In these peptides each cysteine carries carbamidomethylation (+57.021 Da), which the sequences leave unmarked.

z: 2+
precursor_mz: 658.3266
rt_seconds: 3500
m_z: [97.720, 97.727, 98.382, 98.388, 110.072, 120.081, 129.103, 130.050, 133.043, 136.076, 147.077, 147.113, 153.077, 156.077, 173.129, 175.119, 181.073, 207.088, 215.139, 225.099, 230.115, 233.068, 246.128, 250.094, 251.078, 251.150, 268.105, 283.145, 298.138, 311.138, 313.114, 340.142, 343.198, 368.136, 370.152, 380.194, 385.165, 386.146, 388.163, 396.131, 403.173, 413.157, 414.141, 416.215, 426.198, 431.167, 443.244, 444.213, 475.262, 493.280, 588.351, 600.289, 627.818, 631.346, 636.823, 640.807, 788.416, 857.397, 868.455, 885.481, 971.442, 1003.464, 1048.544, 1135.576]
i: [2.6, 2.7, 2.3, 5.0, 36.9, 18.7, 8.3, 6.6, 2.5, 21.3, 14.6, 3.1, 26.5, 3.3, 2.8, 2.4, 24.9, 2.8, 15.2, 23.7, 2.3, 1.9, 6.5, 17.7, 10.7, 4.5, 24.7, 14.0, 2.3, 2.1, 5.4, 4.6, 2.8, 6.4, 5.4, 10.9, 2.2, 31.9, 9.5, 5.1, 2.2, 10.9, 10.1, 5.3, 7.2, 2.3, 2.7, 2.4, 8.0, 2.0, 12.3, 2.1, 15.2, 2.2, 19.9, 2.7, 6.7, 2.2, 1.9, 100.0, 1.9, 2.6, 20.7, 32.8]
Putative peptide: [Carbamyl]-HSYPAEIGVGSR
Assignment confidence: 90%
Modified residues: carbamylation on the N-terminus; Calculated mass: 1314.6317 Da; Error: +5.3 ppm; Bond coverage: 6 of 11; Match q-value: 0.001; Measured neutral mass: 1314.639 Da
Annotated peaks:
* 175.119 = y1
* 475.262 = y5
* 588.351 = y6
* 885.481 = y9
* 443.244 = y9(2+)
* 1048.544 = y10
* 1135.576 = y11
* 181.073 = b1
* 268.105 = b2
* 431.167 = b3
* 868.455 = y9-17
* 250.094 = b2-18
* 413.157 = b3-18
* 153.077 = a1
* 403.173 = a3
* 298.138 = internal-PAE
* 110.072 = imm H
* 136.076 = imm Y

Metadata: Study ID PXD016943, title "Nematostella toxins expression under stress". The sample was sourced from Nematostella vectensis. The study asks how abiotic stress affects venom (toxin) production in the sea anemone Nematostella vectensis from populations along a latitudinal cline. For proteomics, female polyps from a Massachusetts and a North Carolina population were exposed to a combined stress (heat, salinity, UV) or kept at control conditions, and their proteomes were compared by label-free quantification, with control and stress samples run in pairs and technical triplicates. Conditions of this sample: material: whole polyps (3 females pooled); strain: North Carolina population; treatment: control (20 °C, normal conditions). Digestion protease: trypsin. Fragment spectra were generated by HCD and measured on Q Exactive.